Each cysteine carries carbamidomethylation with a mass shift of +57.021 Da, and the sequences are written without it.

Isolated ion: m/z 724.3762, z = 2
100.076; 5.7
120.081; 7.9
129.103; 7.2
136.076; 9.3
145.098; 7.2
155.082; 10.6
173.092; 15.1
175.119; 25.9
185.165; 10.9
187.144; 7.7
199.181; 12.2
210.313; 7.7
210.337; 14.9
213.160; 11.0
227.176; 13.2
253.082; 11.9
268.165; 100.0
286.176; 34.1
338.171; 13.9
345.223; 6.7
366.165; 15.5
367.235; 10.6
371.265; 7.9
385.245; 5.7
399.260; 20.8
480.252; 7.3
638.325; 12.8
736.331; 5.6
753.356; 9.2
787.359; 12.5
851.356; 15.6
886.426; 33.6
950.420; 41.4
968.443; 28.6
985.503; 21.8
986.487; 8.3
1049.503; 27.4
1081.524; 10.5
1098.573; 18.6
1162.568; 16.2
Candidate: ATILVVDDEM[Oxidation]GIR
Confidence in the match: 99%
Mass error: -0.7 ppm | Explained intensity: 69% | Cleavages seen: 8 of 12 | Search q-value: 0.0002 | Protein: Response regulator (ntrX, Q0K5H1) | Position in protein: 2-14 | Taxon: Cupriavidus necator | Measured neutral mass: 1446.738 Da
Labelled peaks:
145.098,a2
155.082,b2-H2O
173.092,b2
175.119,y1
185.165,LV-CO internal
199.181,IL-CO internal
213.160,LV internal
227.176,IL internal
268.165,b3-H2O
286.176,b3
345.223,y3
371.265,a4
399.260,b4
638.325,y11 2+
736.331,y6
787.359,y7-CH4SO
851.356,y7
886.426,y8-CH4SO
950.420,y8
1049.503,y9
1098.573,y10-CH4SO
1162.568,y10

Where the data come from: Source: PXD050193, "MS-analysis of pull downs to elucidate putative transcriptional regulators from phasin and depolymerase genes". Sample organism: Cupriavidus necator H16. Conditions of this sample: strain: Re2058/pCB113 (derived from H16); material: promoter pull-down eluate from crude protein extract; medium: mineral salts medium with canola oil and urea; treatment: promoter DNA pull-down. Protein cleavage by trypsin. The peptides were measured on Q Exactive HF. Fragment m/z values are singly charged equivalents where a charge could be assigned, and as recorded otherwise.